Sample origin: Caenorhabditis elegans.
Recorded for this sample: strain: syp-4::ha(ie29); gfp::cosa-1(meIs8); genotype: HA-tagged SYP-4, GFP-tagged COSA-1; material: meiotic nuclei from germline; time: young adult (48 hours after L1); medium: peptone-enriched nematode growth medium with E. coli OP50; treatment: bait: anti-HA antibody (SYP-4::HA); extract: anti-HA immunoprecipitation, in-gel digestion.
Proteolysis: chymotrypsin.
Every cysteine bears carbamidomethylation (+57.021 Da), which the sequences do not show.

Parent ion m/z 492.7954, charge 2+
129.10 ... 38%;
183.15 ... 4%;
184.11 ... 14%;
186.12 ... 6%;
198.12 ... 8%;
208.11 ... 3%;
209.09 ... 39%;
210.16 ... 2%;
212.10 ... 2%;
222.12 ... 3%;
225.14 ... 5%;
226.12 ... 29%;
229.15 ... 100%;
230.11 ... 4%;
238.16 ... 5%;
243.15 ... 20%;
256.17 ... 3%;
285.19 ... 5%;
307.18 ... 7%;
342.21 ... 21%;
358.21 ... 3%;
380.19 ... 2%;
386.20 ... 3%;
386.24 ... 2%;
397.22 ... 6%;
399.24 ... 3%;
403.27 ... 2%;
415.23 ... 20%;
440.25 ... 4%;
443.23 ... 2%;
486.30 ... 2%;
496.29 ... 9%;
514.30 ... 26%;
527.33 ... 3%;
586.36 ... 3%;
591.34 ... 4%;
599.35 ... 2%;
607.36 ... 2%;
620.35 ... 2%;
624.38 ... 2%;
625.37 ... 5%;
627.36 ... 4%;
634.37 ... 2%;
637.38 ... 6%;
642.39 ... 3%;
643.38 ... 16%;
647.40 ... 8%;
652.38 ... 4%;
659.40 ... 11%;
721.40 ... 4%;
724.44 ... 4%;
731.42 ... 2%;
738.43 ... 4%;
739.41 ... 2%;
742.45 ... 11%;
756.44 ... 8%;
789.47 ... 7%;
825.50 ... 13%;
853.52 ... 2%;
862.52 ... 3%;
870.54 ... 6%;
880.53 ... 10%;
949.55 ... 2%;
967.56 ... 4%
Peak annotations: 186.12 -> GK internal, 212.10 -> QT-H2O internal, 225.14 -> b2-H2O, 226.12 -> b2-NH3, 229.15 -> y2, 230.11 -> QT internal, 243.15 -> b2, 285.19 -> KVG internal, 342.21 -> b3, 358.21 -> KQT internal, 399.24 -> b4, 415.23 -> GKQT internal, 440.25 -> y4-H2O, 527.33 -> b5, 586.36 -> y5, 625.37 -> y6-H2O, 637.38 -> b6-H2O, 643.38 -> y6, 724.44 -> y7-H2O, 738.43 -> b7-H2O, 739.41 -> b7-NH3, 742.45 -> y7, 756.44 -> b7, 853.52 -> y8-NH3, 870.54 -> y8
Best match: NKVGKQTPL [99%]
Molecular formula: C43H77N13O13
Calculated mass: 983.5764 Da
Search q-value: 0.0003
Order not fixed by the main ion series: Q6-T7, P8-L9